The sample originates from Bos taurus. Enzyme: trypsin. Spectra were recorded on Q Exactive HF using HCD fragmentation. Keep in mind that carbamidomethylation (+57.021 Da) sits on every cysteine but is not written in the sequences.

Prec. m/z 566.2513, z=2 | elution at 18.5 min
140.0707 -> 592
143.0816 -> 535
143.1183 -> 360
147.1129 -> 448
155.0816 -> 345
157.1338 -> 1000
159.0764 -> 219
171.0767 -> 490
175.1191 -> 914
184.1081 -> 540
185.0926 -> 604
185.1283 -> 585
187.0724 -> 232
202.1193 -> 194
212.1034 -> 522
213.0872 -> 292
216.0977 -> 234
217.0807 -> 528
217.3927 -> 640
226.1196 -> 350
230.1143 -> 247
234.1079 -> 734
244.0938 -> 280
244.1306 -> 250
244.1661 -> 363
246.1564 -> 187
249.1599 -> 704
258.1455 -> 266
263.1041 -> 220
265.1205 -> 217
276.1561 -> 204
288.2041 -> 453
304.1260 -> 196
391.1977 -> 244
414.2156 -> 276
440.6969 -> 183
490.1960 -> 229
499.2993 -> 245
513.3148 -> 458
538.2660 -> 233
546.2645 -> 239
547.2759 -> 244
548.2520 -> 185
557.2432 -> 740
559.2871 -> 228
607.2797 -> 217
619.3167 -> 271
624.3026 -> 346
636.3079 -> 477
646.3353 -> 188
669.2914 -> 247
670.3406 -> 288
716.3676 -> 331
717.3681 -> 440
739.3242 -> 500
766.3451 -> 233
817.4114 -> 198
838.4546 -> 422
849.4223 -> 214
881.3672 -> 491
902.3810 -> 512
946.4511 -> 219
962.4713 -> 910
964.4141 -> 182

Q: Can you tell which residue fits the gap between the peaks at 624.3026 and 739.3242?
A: That is a gap of 115.0216, so it matches aspartate (D) (residue mass 115.0269).

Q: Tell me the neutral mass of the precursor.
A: Multiplying (m/z − 1.00728) by 2 gives a neutral mass of 1130.488 Da.

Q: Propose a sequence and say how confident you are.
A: QTYDKFDTN (almost certain, 99%)

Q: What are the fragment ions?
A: 234.1079 y2, 624.3026 y5, 739.3242 y6, 902.3810 y7, 230.1143 b2, 636.3079 b5, 216.0977 y2-H2O, 217.0807 y2-NH3, 607.2797 y5-NH3, 212.1034 b2-H2O, 213.0872 b2-NH3, 490.1960 b4-H2O, 766.3451 b6-NH3, 881.3672 b7-NH3, 440.6969 b7-H2O^2, 202.1193 a2, 557.2432 parent-H2O^2, 391.1977 int DKF

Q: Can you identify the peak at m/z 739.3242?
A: That's y6 at m/z 739.3242, in other words the last 6 residues (DKFDTN), charge 1+.

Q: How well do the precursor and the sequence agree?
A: Computed m/z 566.2513, giving 0.0 ppm error.

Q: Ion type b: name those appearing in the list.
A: b2 and b5.